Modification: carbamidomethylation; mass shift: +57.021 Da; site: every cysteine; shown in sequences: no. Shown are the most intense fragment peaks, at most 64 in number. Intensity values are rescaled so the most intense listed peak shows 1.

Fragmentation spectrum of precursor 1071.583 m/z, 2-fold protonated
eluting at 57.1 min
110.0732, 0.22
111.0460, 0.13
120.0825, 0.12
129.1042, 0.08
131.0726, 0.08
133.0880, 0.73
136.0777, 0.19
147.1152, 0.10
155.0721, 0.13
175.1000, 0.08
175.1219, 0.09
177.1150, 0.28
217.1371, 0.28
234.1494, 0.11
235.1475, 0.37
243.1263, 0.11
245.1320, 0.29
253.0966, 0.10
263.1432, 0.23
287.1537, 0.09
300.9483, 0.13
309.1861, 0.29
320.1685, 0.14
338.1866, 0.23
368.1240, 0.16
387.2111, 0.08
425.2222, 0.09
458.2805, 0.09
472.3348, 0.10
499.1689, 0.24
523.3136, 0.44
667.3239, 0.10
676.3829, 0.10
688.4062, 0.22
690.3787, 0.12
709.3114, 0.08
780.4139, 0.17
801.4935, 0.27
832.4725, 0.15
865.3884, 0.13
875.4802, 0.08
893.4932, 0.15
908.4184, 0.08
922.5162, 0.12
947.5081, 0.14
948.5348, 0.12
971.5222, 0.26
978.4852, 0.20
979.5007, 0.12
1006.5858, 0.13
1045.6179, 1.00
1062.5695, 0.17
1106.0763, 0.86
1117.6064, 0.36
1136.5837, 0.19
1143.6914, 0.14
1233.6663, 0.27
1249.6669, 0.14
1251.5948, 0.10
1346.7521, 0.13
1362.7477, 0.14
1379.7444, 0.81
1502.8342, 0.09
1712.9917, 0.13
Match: SLHSQNILLSELTEETLSK
Match probability: 50%
Next best: SLHSQNLLLSELTEETLSK - 50%
The sequence fits with Ile and with Leu.
Measured neutral mass: 2141.151 Da
Assignments for the first candidate:
m/z 110.0732: Imm-H
m/z 129.1042: y1-18
m/z 147.1152: y1
m/z 234.1494: y2
m/z 338.1866: b3
m/z 425.2222: b4
m/z 667.3239: b6
m/z 780.4139: b7
m/z 875.4802: b8-18
m/z 893.4932: b8
m/z 971.5222: y17(2+)
m/z 1006.5858: b9
m/z 1062.5695: parent-18(2+)
m/z 1136.5837: y10
m/z 1249.6669: y11
m/z 1362.7477: y12

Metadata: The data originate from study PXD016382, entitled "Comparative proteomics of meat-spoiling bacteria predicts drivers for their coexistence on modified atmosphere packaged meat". The sample: material: bacterial cells; medium: meat simulation medium; time: exponential growth phase. The sample was digested using trypsin. Fragmentation was carried out by HCD, with Q Exactive HF-X as the instrument.